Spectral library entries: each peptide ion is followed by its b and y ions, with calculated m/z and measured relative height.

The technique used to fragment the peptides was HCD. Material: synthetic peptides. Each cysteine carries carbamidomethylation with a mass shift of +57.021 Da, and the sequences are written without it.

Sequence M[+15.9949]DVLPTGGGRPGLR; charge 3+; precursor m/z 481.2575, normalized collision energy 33
175.119:80 y1
263.070:200 b2
362.138:220 b3
385.225:20 y8^2+
435.749:60 y9^2+
442.277:50 y4
484.275:999 y10^2+
540.817:559 y11^2+
590.352:220 y12^2+
647.865:120 y13^2+
870.490:10 y9
967.543:20 y10

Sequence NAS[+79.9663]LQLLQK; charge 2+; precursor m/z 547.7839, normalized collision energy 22
147.113:250 y1
186.087:569 b2
275.171:270 y2
353.086:120 b3
388.255:320 y3
466.170:20 b4
501.340:400 y4
594.228:130 b5
629.398:410 y5
707.312:110 b6
742.482:350 y6
820.396:70 b7
909.481:999 y7
948.455:60 b8
980.518:40 y8

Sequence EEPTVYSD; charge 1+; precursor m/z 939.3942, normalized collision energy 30
221.077:165 y2
259.092:482 b2
356.145:94 b3
384.140:223 y3
457.193:282 b4
483.209:94 y4
556.261:400 b5
584.256:59 y5
681.309:999 y6
719.325:200 b6

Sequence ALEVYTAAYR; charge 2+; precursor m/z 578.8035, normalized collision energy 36
175.119:200 y1
185.128:889 b2
314.171:420 b3
338.182:70 y2
409.219:130 y3
413.239:30 b4
480.257:260 y4
581.304:500 y5
744.367:999 y6
843.436:519 y7
972.479:480 y8

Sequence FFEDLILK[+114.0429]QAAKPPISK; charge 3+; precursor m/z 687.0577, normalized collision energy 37
147.113:90 y1
234.145:120 y2
295.144:160 b2
347.229:20 y3
424.187:20 b3
444.282:120 y4
539.214:60 b4
541.334:999 y5
591.354:80 y10^2+
647.896:70 y11^2+
652.298:10 b5
669.429:120 y6
704.438:40 y12^2+
740.466:100 y7
811.504:150 y8
939.562:140 y9
1181.700:70 y10
1294.784:40 y11

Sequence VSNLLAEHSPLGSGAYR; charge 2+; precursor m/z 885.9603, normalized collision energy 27
175.119:110 y1
187.108:20 b2
301.151:280 b3
338.182:40 y2
409.219:10 y3
414.235:350 b4
466.241:70 y4
522.765:80 y10^2+
527.319:170 b5
553.273:40 y5
587.286:30 y11^2+
598.356:110 b6
610.294:160 y6
622.805:180 y12^2+
679.347:230 y13^2+
723.378:30 y7
727.398:130 b7
735.889:170 y14^2+
792.910:250 y15^2+
820.431:999 y8
836.426:300 y16^2+
864.457:390 b8
907.463:869 y9
951.489:450 b9
1044.522:719 y10
1161.626:60 b11
1173.565:509 y11
1218.648:20 b12
1244.602:689 y12
1305.680:20 b13
1357.686:240 y13
1433.738:20 b15
1470.770:20 y14
1596.802:50 b16

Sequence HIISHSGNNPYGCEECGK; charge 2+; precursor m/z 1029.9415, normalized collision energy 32
251.150:973 b2
364.165:666 y3
364.234:359 b3
451.266:179 b4
493.208:282 y4
588.325:166 b5
622.250:179 y5
782.281:295 y6
804.812:256 y14^2+
839.302:807 y7
846.422:128 b8
848.363:320 b15^2+
904.870:333 y16^2+
928.378:192 b16^2+
960.465:704 b9
961.412:346 y17^2+
1002.366:192 y8
1099.418:999 y9
1213.461:205 y10
1220.581:346 b11
1384.526:359 y12
1471.558:525 y13
1608.617:205 y14
1695.649:653 y15
1808.733:359 y16

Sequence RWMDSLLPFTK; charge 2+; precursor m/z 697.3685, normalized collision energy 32
147.113:153 y1
248.160:472 y2
395.229:69 y3
451.731:55 b7^2+
492.282:708 y4
500.258:28 b8^2+
589.255:222 b4
605.366:42 y5
676.287:69 b5
789.371:333 b6
805.482:55 y7
902.455:999 b7
1146.576:139 b9
1247.624:55 b10

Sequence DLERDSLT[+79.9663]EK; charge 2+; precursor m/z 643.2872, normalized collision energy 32
147.113:999 y1
229.118:170 b2
276.155:360 y2
514.262:200 b4
629.289:559 b5
716.321:260 b6
829.405:470 b7

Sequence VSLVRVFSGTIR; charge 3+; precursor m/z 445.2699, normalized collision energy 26
175.119:10 y1
187.108:60 b2
446.272:20 y4
468.275:30 y8^2+
517.809:140 y9^2+
533.304:30 y5
574.351:500 y10^2+
617.867:999 y11^2+

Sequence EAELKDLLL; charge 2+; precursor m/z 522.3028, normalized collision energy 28
132.102:999 y1
201.087:130 b2
245.186:270 y2
330.130:100 b3
400.213:10 b7^2+
443.214:20 b4
571.309:20 b5
601.392:180 y5
686.336:80 b6
714.476:140 y6
799.420:410 b7
843.519:150 y7
912.504:210 b8

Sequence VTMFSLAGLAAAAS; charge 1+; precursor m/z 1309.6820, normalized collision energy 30
201.123:434 b2
332.164:348 b3
479.232:753 b4
679.348:420 b6
750.385:709 b7
807.407:999 b8
920.491:594 b9
991.528:521 b10
1062.565:275 b11